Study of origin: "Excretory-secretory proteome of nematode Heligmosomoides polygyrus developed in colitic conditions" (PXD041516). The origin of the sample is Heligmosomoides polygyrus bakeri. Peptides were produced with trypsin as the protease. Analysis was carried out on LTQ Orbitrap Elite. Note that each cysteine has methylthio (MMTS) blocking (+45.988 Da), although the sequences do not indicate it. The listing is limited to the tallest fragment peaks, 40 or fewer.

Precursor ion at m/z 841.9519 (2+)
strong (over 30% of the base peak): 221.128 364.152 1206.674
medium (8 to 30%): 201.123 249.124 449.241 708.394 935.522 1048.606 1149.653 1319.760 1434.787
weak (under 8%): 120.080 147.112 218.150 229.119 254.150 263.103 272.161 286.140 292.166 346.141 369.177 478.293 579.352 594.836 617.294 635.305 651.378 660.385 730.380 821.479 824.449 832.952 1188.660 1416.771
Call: TFDIGTLNLETIFAK
Assignment confidence: 99%
Modified residues: none
Elemental formula: C78H123N17O24
Calculated mass: 1681.8927 Da
Intensity explained: 95%
Backbone bonds with an ion: 11 of 14
Protein match: Transthyretin-like family protein (HPBE_LOCUS14155, A0A3P8DR89)
Residues: 117-131
Annotated peaks: 120.080 (imm. F), 147.112 (y1), 201.123 (y2-NH3), 218.150 (y2), 221.128 (a2), 229.119 (internal DI), 249.124 (b2), 254.150 (internal IGT-H2O), 263.103 (internal FD), 272.161 (internal IGT), 286.140 (internal DIG), 346.141 (b3-H2O), 364.152 (b3), 579.352 (y5), 594.836 (y11-H2O 2+), 617.294 (b6-H2O), 635.305 (b6), 651.378 (y12-H2O 2+), 660.385 (y12 2+), 708.394 (y6), 730.380 (b7-H2O), 821.479 (y7), 832.952 (precursor-H2O 2+), 935.522 (y8), 1048.606 (y9), 1149.653 (y10), 1188.660 (y11-H2O), 1206.674 (y11), 1319.760 (y12), 1416.771 (y13-H2O), 1434.787 (y13)